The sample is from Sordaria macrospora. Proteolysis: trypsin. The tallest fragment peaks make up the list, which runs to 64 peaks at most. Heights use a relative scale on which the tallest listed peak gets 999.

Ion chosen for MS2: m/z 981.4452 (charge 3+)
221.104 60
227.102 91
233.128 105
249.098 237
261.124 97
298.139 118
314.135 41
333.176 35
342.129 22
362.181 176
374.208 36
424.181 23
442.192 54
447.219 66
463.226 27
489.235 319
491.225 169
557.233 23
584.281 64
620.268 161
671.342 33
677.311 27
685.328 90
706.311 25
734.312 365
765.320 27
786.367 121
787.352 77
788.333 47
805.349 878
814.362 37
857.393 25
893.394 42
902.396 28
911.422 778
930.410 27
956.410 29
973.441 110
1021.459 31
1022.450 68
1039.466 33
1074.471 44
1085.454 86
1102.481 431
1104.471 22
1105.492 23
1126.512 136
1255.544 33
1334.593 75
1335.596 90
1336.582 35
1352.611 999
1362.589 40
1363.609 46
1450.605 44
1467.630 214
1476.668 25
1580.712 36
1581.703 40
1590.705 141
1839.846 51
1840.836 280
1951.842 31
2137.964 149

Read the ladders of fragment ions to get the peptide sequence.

Precursor m/z = 981.4452, charge = 3+, neutral mass = 2941.314 Da.

The y series goes from the C-terminus, and its starting value is water plus a proton (19.018):
y(n) 333.176: +314.158 = a gap that may be K + W (this step gives no order)
y(n) 447.219: +114.043 = N
y(n) 584.281: +137.062 = H
y(n) 685.328: +101.047 = T
y(n) 814.362: +129.034 = E
y(n) 911.422: +97.060 = P
y(n) 1126.512: +215.090 = a gap that may be N + T, or Q + S (this step gives no order)
y(n) 1255.544: +129.032 = E
y(n) 1352.611: +97.067 = P
y(n) 1467.630: +115.019 = D
y(n) 1580.712: +113.082 = L/I
y(n) 1840.836: +260.124 = a gap that may be L/I + M(+15.99), or P + Y (this step gives no order)
y(n) 2137.964: +297.128 = a stretch of undetermined residues
What is left from the last y ion to MH+: 804.36 = a stretch of undetermined residues

b-ion series, N-terminus onward, starting at 1.007 (a proton):
b2 249.098: +248.091 = a gap that may be M(+15.99) + T (this step gives no order)
b3 362.181: +113.083 = L/I
b4 491.225: +129.044 = E
b5 620.268: +129.043 = E
b6 734.312: +114.044 = N
b7 805.349: +71.037 = A
b8 902.396: +97.047 = P
b9 973.441: +71.045 = A
b10 1102.481: +129.040 = E
b12 1362.589: +260.108 = a gap that may be L/I + M(+15.99), or P + Y (this step gives no order)
b14 1590.705: +228.116 = a gap that may be D + L/I, or E + V (this step gives no order)

Reading, N- to C-terminus: [248.091 Da]LEENAPAE[260.108 Da]LDPE[215.090 Da]PETHN[314.158 Da] (unresolved stretches are given as masses). L = Leu or Ile.

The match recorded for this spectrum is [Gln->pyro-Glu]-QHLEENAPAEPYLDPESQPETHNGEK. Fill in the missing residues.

[Gln->pyro-Glu]-QH weighs 248.091, for the gap of 248.091.
PY weighs 260.116, for the gap of 260.108.
SQ weighs 215.091, for the gap of 215.090.
GEK weighs 314.159, for the gap of 314.158.
Calculated mass 2941.300 Da; observed 2941.314 Da.

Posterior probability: 0.99
Annotated peaks: 221.10: a2; 227.10: internal-EP; 233.13: internal-PY-CO; 249.10: b2; 261.12: internal-PY; 298.14: internal-PAE; 314.14: internal-PES; 333.18: y3; 342.13: internal-DPE; 362.18: b3; 374.21: internal-PYL; 442.19: internal-PESQ; 447.22: y4; 463.23: a4; 489.24: internal-PYLD; 491.23: b4; 584.28: y5; 620.27: b5; 671.34: internal-PAEPYL; 685.33: y6; 706.31: a6; 734.31: b6; 805.35: b7; 814.36: y7; 902.40: b8; 911.42: y8; 956.41: b9-NH3; 973.44: b9; 1021.46: y9-H2O; 1022.45: y9-NH3; 1085.45: b10-NH3; 1102.48: b10; 1126.51: y10; 1255.54: y11; 1334.59: y12-H2O; 1335.60: y12-NH3; 1352.61: y12; 1362.59: b12; 1450.61: y13-NH3; 1467.63: y13; 1580.71: y14; 1581.70: y14 13C; 1590.71: b14; 1840.84: y16; 2137.96: y19